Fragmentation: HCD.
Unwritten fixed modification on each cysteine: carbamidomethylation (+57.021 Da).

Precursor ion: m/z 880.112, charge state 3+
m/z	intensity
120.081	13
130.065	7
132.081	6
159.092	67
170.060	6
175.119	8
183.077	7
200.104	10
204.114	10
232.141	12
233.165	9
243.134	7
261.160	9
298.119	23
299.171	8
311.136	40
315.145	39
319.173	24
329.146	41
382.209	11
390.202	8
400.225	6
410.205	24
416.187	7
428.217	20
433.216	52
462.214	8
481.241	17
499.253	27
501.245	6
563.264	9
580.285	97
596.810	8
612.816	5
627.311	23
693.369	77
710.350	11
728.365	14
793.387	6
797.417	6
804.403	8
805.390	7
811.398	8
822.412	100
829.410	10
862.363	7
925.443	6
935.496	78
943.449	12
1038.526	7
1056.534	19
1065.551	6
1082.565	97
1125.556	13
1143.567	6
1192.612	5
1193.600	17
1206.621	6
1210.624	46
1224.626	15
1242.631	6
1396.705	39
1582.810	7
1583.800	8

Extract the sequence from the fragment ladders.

The precursor at m/z 880.112 with charge 3+ has a neutral mass of 2637.314 Da.

y ions in order from the C-terminus, measured from water plus a proton (19.018):
y1 175.119: +156.101 = R
y2 232.141: +57.022 = G
y3 319.173: +87.032 = S
y4 433.216: +114.043 = N
y5 580.285: +147.069 = F
y6 693.369: +113.084 = L/I
y7 822.412: +129.043 = E
y8 935.496: +113.084 = L/I
y9 1082.565: +147.069 = F
y10 1210.624: +128.059 = Q
y11 1396.705: +186.081 = W
y13 1582.810: +186.105 = a mass that would fit S + V
From the last y ion to the whole peptide (MH+): 1055.51 = a gap, left open

b series, N-terminal end first, starting from the mass of a proton (1.007):
b ion 329.146: +328.139 = a gap, left open
b ion 428.217: +99.071 = V
b ion 499.253: +71.036 = A
b ion 627.311: +128.058 = Q
b ion 728.365: +101.054 = T
b ion 829.410: +101.045 = T
b ion 943.449: +114.039 = a mass that would fit N, or G + G
b ion 1056.534: +113.085 = L/I
b ion 1143.567: +87.033 = S
b ion 1242.631: +99.064 = V

What the steps support is {328.139}VAQTT{114.039}LSVWQFLELFNSGR; they leave the rest open. Any L could be I.

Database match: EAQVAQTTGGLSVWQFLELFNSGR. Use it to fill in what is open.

The gap of 328.139 is EAQ, calculated 328.138.
The gap of 114.039 is GG, calculated 114.043.
Its calculated mass is 2637.319 Da, and the precursor gives 2637.314.

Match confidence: 0.99
Peak identities: immonium F = 120.081; immonium W = 159.092; y1 = 175.119; b2-H2O = 183.077; internal AQ = 200.104; y2 = 232.141; internal FL-CO = 233.165; internal LE = 243.134; internal FL = 261.160; internal AQV = 299.171; b3-H2O = 311.136; internal WQ = 315.145; y3 = 319.173; b3 = 329.146; internal FLE = 390.202; b4-H2O = 410.205; y4-NH3 = 416.187; b4 = 428.217; y4 = 433.216; internal WQF = 462.214; b5-H2O = 481.241; b5 = 499.253; internal SVWQ = 501.245; y5-NH3 = 563.264; y5 = 580.285; y10-H2O^2+ = 596.810; b6 = 627.311; y6 = 693.369; b7-H2O = 710.350; b7 = 728.365; y7-H2O = 804.403; y7-NH3 = 805.390; b8-H2O = 811.398; y7 = 822.412; b8 = 829.410; b10-H2O = 925.443; y8 = 935.496; b10 = 943.449; b11-H2O = 1038.526; b11 = 1056.534; y9 = 1082.565; b12-H2O = 1125.556; b12 = 1143.567; y10-H2O = 1192.612; y10-NH3 = 1193.600; y10 = 1210.624; b13-H2O = 1224.626; b13 = 1242.631; y11 = 1396.705; y13 = 1582.810; y13 13C = 1583.800